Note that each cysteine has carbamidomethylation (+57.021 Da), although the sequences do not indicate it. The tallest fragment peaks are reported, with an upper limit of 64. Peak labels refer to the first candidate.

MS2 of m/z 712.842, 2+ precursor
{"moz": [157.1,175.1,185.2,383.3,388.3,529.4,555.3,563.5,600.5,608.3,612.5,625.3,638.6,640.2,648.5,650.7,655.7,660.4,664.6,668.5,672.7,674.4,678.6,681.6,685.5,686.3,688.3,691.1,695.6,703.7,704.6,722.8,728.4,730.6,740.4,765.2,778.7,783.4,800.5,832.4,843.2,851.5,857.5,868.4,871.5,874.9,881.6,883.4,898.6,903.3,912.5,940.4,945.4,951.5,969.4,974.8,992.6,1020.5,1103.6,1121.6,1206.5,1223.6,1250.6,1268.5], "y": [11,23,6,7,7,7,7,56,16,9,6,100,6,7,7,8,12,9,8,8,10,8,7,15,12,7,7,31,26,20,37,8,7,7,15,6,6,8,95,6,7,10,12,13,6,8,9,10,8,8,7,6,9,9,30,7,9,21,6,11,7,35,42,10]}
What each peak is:
a2 or y1-H2O	157.1
y1	175.1
b2	185.2
y3-NH3	388.3
a5	529.4
y9++	563.5
y5-NH3	608.3
y5	625.3
b6	685.5
b6 M+1	686.3
precursor-H2O++	703.7
y6	740.4
b7-NH3	783.4
b7	800.5
y7-NH3	851.5
b8	857.5
y7	868.4
y8-H2O	951.5
y8	969.4
b9	1020.5
b10-H2O	1103.6
b10	1121.6
y10-NH3	1223.6
b11	1250.6
Assignment: AIDRTQDGYTER
Confidence: 99%
Not ruled out: none
Explained intensity: 59%
Cleavages seen: 10 of 11

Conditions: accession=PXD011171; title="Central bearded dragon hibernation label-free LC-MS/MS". Organism of origin: Pogona vitticeps. Digestion: trypsin. Acquisition instrument: Orbitrap Fusion Lumos. Fragment masses are of low resolution, good to about 0.5 m/z.